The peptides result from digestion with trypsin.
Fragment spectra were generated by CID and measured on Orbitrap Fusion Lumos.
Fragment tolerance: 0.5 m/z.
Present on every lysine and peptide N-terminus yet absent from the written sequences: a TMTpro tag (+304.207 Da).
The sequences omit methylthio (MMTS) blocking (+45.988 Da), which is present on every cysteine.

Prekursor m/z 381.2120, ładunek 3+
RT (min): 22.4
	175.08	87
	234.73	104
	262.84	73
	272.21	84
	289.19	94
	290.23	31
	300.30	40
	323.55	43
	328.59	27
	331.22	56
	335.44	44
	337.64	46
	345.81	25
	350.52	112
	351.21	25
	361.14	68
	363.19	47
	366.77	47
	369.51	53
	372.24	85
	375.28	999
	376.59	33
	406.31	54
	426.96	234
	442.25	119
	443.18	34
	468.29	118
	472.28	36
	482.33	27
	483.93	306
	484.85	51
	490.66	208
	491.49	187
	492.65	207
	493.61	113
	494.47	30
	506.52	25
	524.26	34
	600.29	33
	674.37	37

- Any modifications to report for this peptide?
  No, none.

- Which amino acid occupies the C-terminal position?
  Arginine (R).

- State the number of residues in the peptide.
  Peptide length = 7 residues.

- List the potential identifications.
  - HTMHVGR [high, 98%]

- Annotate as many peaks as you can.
  175.08  y1
331.22  y3
468.29  y4
234.73  y4(2+)
300.30  y5(2+)
350.52  y6(2+)
442.25  b1
272.21  b2(2+)
674.37  b3
406.31  b4(2+)
483.93  b6(2+)
375.28  p-H2O(3+)
443.18  b1 13C

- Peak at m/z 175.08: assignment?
  Ion y1 is the peak at m/z 175.08: the last residue (R), charge 1+.

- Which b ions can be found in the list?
  b1, b2, b3, b4 and b6.

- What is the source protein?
  Cdc42 effector protein 4 (CDC42EP4, Q9H3Q1), residues 36 to 42; the same sequence is also encoded elsewhere (other genes: 1).

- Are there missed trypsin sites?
  Zero missed sites.